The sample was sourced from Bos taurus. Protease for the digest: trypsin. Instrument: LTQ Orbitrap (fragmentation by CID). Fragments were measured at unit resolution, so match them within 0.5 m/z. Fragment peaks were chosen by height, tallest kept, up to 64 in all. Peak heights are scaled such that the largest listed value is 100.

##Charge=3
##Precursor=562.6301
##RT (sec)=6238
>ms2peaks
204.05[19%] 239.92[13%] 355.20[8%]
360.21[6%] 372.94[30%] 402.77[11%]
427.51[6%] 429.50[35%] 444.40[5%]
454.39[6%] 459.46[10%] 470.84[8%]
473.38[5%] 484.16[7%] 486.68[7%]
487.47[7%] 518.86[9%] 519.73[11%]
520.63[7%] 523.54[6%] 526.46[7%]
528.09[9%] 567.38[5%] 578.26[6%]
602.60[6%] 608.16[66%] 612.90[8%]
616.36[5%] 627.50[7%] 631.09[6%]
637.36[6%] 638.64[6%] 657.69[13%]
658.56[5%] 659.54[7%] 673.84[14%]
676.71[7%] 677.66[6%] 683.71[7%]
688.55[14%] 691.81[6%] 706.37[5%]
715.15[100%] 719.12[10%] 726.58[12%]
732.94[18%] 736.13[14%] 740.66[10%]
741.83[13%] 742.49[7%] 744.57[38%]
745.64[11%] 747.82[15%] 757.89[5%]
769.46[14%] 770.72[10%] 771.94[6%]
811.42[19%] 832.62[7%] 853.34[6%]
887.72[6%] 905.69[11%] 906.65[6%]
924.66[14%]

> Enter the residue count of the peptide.
14 amino acid residues.

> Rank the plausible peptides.
EKDVLEDIPKWEGK (99%)

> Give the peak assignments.
| m/z | ion |
|---|---|
| 204.05 | y2 |
| 355.20 | b3-H2O |
| 429.50 | y7 2+ |
| 567.38 | b5-H2O |
| 608.16 | y10 2+ |
| 657.69 | y11 2+ |
| 715.15 | y12 2+ |
| 732.94 | b12-H2O 2+ |
| 741.83 | b12 2+ |
| 744.57 | y6 |
| 745.64 | y6 iso1 |
| 770.72 | b13 2+ |
| 811.42 | b7-H2O |

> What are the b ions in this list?
b12 and b13.